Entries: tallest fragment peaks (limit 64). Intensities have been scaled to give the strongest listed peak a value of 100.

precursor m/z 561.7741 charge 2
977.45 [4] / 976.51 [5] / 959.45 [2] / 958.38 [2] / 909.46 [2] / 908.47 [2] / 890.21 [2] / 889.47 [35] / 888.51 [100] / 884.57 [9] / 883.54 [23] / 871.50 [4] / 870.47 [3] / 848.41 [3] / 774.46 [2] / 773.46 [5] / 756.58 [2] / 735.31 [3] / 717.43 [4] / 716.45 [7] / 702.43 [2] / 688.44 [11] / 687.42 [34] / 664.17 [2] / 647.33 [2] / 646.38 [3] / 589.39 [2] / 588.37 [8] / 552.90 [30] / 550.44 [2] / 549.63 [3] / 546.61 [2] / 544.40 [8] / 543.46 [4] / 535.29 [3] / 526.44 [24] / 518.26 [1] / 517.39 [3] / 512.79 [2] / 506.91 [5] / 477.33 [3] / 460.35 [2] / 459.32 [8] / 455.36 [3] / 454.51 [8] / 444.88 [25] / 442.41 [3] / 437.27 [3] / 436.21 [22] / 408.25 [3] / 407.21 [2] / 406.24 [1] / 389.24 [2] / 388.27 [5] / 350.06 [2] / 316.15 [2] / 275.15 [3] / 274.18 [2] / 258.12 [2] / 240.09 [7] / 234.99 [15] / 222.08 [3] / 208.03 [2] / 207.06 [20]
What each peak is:
* 207.06 = a2
* 234.99 = b2
* 275.15 = y2
* 388.27 = y3
* 436.21 = y8-H2O++ or y8-NH3++
* 444.88 = y8++
* 459.32 = y4
* 460.35 = y4 isotope
* 526.44 = y9++
* 535.29 = b5
* 552.90 = precursor-H2O++
* 588.37 = y5
* 589.39 = y5 isotope
* 646.38 = b6-H2O
* 664.17 = b6
* 716.45 = y6
* 735.31 = b7
* 773.46 = y7
* 774.46 = y7 isotope
* 848.41 = b8
* 870.47 = y8-H2O
* 871.50 = y8-NH3
* 888.51 = y8
* 889.47 = y8 isotope
* 976.51 = b9
* 977.45 = b9 isotope
Interpretation: AYN(deam)GQEALQK (99%)
Calculated monoisotopic mass: 1121.5353 Da; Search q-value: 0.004; Measured neutral mass: 1121.534 Da; Order taken from the database: none

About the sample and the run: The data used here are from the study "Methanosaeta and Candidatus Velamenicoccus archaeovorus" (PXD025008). Recorded for this sample: run type: fraction series; organism: Methanosaeta and Candidatus Velamenicoccus archaeovorus (enrichment culture); material: cells; medium: methanogenic medium with limonene as carbon source; fraction: gel slice 10. The protease used was trypsin. Spectra from LTQ Orbitrap Velos, fragmentation method CID. Expect fragment mass errors of up to 0.5 m/z.